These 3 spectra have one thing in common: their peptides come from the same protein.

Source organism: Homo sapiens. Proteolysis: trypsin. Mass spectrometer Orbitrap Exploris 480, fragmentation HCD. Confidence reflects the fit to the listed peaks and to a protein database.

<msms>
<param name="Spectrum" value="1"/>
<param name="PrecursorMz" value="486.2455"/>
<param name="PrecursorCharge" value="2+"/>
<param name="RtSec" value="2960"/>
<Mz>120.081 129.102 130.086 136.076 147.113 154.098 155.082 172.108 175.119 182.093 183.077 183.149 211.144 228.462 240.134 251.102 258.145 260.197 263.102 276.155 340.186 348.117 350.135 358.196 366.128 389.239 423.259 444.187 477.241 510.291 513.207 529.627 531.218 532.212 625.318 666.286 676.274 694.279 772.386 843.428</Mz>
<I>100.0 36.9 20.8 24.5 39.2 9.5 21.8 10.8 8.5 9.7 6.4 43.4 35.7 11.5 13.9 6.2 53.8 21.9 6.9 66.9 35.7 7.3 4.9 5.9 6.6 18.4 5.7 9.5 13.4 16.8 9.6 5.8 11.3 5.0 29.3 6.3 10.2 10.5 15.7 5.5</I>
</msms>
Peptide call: QAFDSYLK
Confidence: almost certain
Peak assignments: [(120.081, "Imm-F"), (147.113, "y1"), (129.102, "y1-H2O"), (625.318, "y5"), (136.076, "Imm-Y"), (260.197, "y2"), (130.086, "y1-NH3"), (510.291, "y4"), (772.386, "y6"), (477.241, "prec-H2O^2+"), (531.218, "b5-H2O"), (172.108, "a2"), (694.279, "b6-H2O"), (182.093, "b2-H2O"), (444.187, "b4-H2O"), (348.117, "internal DSY-H2O"), (263.102, "internal FD"), (366.128, "internal DSY"), (183.077, "b2-NH3"), (251.102, "internal SY"), (423.259, "y3"), (843.428, "y7"), (350.135, "internal FDS")]

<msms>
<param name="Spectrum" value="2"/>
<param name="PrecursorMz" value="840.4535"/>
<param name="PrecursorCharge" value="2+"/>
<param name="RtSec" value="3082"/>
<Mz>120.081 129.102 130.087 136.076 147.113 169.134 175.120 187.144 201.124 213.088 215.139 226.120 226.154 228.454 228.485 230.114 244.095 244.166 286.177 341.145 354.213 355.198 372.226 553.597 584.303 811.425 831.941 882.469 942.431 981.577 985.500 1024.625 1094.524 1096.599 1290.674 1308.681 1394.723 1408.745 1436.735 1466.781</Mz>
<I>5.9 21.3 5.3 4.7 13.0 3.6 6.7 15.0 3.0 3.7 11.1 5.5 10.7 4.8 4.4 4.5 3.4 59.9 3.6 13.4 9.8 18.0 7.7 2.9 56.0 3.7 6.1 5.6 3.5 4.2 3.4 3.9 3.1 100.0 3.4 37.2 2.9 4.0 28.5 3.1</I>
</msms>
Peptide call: TLASPLREIDPDQPK
Confidence: almost certain
Peak assignments: [(1096.599, "b10"), (244.166, "y2"), (584.303, "y5"), (1308.681, "b12"), (1436.735, "b13"), (129.102, "y1-H2O"), (355.198, "b4-H2O"), (187.144, "a2"), (341.145, "internal PDQ"), (147.113, "y1"), (215.139, "b2"), (226.154, "y2-H2O"), (354.213, "y3-H2O"), (372.226, "y3"), (831.941, "prec-NH3^2+"), (226.120, "internal QP"), (130.087, "y1-NH3"), (981.577, "b9"), (1408.745, "a13"), (213.088, "internal DP"), (286.177, "b3"), (244.095, "internal DQ"), (1290.674, "b12-H2O"), (1394.723, "y12")]

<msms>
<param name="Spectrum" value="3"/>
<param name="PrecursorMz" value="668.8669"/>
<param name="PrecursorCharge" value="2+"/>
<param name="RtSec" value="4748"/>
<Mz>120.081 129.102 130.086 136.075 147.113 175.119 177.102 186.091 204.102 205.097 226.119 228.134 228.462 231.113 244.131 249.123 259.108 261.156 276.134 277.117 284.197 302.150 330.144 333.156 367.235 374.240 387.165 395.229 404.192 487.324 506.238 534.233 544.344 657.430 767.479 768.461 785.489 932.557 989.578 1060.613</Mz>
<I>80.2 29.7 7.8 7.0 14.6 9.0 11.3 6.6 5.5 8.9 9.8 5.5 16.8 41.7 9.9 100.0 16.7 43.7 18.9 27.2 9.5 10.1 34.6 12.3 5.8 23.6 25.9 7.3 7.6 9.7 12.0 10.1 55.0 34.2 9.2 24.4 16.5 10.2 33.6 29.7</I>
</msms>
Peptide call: EFAGFQIGLLNK
Confidence: almost certain
Peak assignments: [(249.123, "a2"), (120.081, "Imm-F"), (544.344, "y5"), (261.156, "y2"), (330.144, "b3-H2O"), (657.430, "y6"), (989.578, "y9"), (129.102, "y1-H2O"), (1060.613, "y10"), (277.117, "b2"), (387.165, "b4-H2O"), (768.461, "y7-NH3"), (374.240, "y3"), (276.134, "internal FQ"), (259.108, "b2-H2O"), (785.489, "y7"), (147.113, "y1"), (333.156, "internal GFQ"), (177.102, "internal GF-CO"), (932.557, "y8"), (534.233, "b5-H2O"), (244.131, "y2-NH3"), (487.324, "y4"), (284.197, "internal IGL"), (205.097, "internal GF"), (130.086, "y1-NH3"), (404.192, "internal AGFQ"), (228.134, "internal LN")]

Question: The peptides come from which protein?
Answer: Integrator complex subunit 6-like (INTS6L, Q5JSJ4).

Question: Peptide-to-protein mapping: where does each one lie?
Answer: QAFDSYLK (414-421), EFAGFQIGLLNK (491-502), TLASPLREIDPDQPK (563-577).

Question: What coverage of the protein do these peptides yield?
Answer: 35/861 residues (4%).